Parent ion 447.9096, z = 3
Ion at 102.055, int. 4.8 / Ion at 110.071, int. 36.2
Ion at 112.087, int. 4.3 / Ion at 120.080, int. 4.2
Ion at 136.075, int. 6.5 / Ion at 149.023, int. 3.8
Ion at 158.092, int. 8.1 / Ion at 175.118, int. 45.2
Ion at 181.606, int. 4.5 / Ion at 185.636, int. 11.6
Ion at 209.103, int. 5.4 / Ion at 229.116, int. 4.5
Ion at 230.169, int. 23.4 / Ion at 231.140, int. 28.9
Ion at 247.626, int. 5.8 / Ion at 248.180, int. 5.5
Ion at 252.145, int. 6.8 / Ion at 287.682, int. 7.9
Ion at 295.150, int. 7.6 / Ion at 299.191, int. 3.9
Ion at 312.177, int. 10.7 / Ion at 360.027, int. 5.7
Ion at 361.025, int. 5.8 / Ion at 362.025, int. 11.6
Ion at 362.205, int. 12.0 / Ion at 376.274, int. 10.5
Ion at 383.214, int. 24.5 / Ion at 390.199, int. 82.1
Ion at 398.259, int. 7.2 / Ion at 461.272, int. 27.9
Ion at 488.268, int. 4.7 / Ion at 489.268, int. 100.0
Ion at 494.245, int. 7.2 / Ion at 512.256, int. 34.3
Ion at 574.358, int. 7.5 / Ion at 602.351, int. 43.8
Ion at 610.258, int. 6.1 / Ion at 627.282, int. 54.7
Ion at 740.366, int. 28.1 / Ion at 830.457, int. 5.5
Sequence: [TMT6plex]-C[Carbamidomethyl]VIIDEAHR, very high, 99%
Molecular formula: C54[13C]4H97N16[15N]O17S | Calculated mass: 1340.7074 Da | Cleavages seen: 8 of 8 | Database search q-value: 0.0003 | Measured neutral mass: 1340.707 Da
Assigned peaks:
imm. E	102.055
imm. H	110.071
imm. R-17	112.087
y1-17	158.092
y1	175.118
AH internal	209.103
ID internal	229.116
cleaved tag	230.169
y4-18^2	247.626
y2-17	295.150
y2	312.177
a1	362.205
y3	383.214
b1	390.199
a2	461.272
b2	489.268
y4-18	494.245
y4	512.256
a3	574.358
b3	602.351
y5-17	610.258
y5	627.282
y6	740.366
b5	830.457

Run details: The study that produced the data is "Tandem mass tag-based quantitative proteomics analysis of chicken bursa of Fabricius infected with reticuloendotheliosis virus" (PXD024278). The biological material was derived from Gallus gallus. The sample: strain: specific-pathogen-free chicken; material: bursa of Fabricius; fraction: 5. Protein cleavage by trypsin. Spectra were recorded on Q Exactive Plus using HCD fragmentation.